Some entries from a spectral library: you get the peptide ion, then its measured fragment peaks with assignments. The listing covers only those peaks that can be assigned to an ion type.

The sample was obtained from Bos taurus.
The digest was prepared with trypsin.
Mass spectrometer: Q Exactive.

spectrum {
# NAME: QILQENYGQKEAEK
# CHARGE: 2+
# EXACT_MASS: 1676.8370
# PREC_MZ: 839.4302
picco 129.103: 25 <y1-H2O>
picco 130.087: 9 <y1-NH3>
picco 147.114: 33 <y1>
picco 214.156: 100 <a2>
picco 224.140: 28 <b2-H2O>
picco 242.151: 92 <b2>
picco 276.157: 29 <y2>
picco 337.225: 9 <b3-H2O>
picco 338.209: 9 <b3-NH3>
picco 347.194: 26 <y3>
picco 355.235: 11 <b3>
picco 476.237: 11 <y4>
picco 604.333: 9 <y5>
picco 718.857: 9 <y12++>
picco 719.357: 11 <y12++ isotope>
picco 789.413: 38 <y7>
picco 830.426: 43 <precursor-H2O++>
picco 830.922: 84 <precursor-NH3++>
picco 952.478: 29 <y8>
picco 1066.521: 43 <y9>
picco 1195.562: 40 <y10>
picco 1306.593: 14 <y11-NH3>
picco 1323.618: 30 <y11>
picco 1436.707: 54 <y12>
}
Probability: 99%

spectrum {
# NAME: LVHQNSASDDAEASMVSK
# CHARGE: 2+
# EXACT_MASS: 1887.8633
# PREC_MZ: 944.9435
picco 104.054: 16 <M immonium>
picco 110.072: 26 <H immonium>
picco 129.103: 17 <y1-H2O>
picco 234.146: 79 <y2>
picco 333.214: 27 <y3>
picco 350.220: 100 <b3>
picco 478.279: 28 <b4>
picco 838.864: 31 <y16++>
picco 888.394: 13 <y17++>
picco 1139.490: 18 <y11>
picco 1210.529: 19 <y12>
picco 1297.559: 14 <y13>
picco 1411.600: 59 <y14>
}
Probability: 99%